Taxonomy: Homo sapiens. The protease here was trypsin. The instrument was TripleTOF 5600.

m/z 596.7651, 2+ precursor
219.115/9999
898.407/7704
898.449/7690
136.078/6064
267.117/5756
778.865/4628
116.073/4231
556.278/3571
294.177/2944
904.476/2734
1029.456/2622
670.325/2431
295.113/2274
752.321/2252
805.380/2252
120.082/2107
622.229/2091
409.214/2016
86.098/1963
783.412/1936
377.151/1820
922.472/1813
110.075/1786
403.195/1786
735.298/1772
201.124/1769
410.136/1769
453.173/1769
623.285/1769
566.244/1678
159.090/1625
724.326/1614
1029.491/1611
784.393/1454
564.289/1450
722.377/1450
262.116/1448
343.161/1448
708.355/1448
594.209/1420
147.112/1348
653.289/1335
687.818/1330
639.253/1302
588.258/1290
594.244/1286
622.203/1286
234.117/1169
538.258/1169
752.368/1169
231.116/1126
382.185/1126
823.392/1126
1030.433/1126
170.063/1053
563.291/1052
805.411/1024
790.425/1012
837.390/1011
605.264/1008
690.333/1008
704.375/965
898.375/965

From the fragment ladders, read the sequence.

Since the precursor at m/z 596.7651 has charge 2+, its neutral mass is 1191.516 Da.

y-ion ladder, read starting at the C-terminus, from H2O plus a proton (19.018):
y1 147.112: +128.094 = K
y2 294.177: +147.065 = F
y3 409.214: +115.037 = D
y4 556.278: +147.064 = F
y5 670.325: +114.047 = N
y6 783.412: +113.087 = L/I
Mass difference, last y ion to MH+: 409.11 = an unassigned stretch

b ladder, starting at 1.007 for a proton, read from the N-terminus:
b2 295.113: +294.106 = a gap, perhaps F + M(+15.99), or M + Y
b3 410.136: +115.023 = D

Together the steps give [294.106]DLNFDFK, with each open stretch written as its mass. Each L may be isoleucine.

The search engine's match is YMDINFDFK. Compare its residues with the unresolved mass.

Gap 294.106 -> YM (294.104)
Whole peptide: calculated 1191.527 Da, measured 1191.516.

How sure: 0.95
Assignments: 147.112 (y1), 294.177 (y2), 409.214 (y3), 556.278 (y4), 670.325 (y5), 783.412 (y6), 1029.456 (y8), 295.113 (b2), 410.136 (b3), 538.258 (y4-H2O), 653.289 (y5-NH3), 267.117 (a2), 588.258 (parent-NH3^2), 343.161 (int. DIN), 86.098 (imm L/I), 120.082 (imm F), 136.078 (imm Y)